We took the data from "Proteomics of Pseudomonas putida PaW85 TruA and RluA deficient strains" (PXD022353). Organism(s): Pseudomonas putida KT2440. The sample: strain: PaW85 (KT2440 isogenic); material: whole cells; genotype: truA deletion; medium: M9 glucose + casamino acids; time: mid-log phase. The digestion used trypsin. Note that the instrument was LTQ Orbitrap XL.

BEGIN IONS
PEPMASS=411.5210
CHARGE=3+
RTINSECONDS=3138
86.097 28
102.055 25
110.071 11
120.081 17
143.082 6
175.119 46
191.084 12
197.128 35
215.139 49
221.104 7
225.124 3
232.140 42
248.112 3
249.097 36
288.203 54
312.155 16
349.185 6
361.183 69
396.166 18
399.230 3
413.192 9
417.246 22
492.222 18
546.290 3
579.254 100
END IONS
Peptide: QHFC[+57.0215]NEELR
Probability: 0.99
Elemental formula: C51H77N17O17S | Intensity explained: 43% | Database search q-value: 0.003
Peak identities: {"imm L/I": 86.097, "imm E": 102.055, "imm H": 110.071, "imm F": 120.081, "y1": 175.119, "b2-H2O": 248.112, "b2-NH3": 249.097, "y2": 288.203, "b3-NH3": 396.166, "y3-H2O": 399.230, "b3": 413.192, "y3": 417.246, "y4": 546.290}